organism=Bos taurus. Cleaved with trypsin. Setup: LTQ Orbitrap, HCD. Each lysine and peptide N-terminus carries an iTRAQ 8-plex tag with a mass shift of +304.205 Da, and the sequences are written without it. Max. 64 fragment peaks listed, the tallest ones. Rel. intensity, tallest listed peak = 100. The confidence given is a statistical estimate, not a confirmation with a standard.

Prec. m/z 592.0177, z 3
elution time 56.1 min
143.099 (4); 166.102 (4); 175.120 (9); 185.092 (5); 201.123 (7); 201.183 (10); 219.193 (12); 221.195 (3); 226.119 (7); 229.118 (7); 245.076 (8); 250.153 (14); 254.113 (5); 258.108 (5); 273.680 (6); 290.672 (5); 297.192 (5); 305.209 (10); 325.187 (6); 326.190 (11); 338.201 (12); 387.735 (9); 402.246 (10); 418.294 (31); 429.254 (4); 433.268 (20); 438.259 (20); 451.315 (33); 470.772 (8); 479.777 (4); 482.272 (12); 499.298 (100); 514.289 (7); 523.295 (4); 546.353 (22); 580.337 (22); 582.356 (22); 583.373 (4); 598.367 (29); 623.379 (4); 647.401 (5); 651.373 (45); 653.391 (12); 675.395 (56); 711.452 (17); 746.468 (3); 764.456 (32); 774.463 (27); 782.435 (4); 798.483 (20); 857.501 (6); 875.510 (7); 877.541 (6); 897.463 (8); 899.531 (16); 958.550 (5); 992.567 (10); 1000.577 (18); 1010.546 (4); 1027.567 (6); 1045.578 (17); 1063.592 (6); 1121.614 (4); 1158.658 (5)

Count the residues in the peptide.
Its length is 14 residues.

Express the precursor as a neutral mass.
In daltons, 1773.031, from (m/z − 1.00728) × 3.

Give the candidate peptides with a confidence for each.
IQEVTTSLVPGAVR (99%)

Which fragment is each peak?
499.298: y5
675.395: b3
418.294: b1
598.367: y6
774.463: b4
546.353: b2
798.483: y8
1000.577: y10
711.452: y7
1045.578: b7-H2O
899.531: y9
250.153: y5 2+
482.272: y5-NH3
402.246: y4
175.120: y1
226.119: PGA internal
229.118: EV internal
201.123: VT internal
875.510: b5
857.501: b5-H2O
1063.592: b7
325.187: VPGA internal
258.108: QE internal
1158.658: b8-H2O
647.401: a3
958.550: b6-H2O
746.468: a4
Likely co-fragmented peptide: QFAILDEAMK, 3+, precursor 592.00. Ions: y1 451.315, b2 580.337, y2 582.356, b3 651.373, y3 653.391, b4 764.456, y4 782.435, b5 877.541, y5 897.463, b6 992.567, y6 1010.546, b7 1121.614